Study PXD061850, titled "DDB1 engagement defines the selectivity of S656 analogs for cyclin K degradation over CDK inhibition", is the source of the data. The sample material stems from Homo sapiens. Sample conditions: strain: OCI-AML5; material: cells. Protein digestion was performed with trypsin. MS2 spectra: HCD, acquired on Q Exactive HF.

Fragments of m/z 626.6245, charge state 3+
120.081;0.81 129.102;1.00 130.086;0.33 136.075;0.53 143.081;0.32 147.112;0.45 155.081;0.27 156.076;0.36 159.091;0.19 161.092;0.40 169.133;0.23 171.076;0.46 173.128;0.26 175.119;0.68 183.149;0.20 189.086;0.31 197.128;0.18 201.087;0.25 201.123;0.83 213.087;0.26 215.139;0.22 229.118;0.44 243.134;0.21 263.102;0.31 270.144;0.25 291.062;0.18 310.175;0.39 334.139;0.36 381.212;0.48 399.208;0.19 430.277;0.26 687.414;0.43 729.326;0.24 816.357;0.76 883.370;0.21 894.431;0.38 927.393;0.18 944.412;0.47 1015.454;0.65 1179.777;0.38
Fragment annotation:
175.119  y1
399.208  y3
729.326  y6
816.357  y7
944.412  y8
1015.454  y9
189.086  b2
927.393  y8-NH3
171.076  b2-H2O
270.144  b3-H2O
161.092  a2
334.139  internal AFD
120.081  imm(F)
Sequences that fit:
1) STVEAFDLAQSNSEHSR - strong, 90%
Formula: C77H120N24O31
Bond coverage: 7 of 16
Source protein: Phosphoribosylformylglycinamidine synthase (PFAS, O15067)
Location: 215-231
Protein's organism: Homo sapiens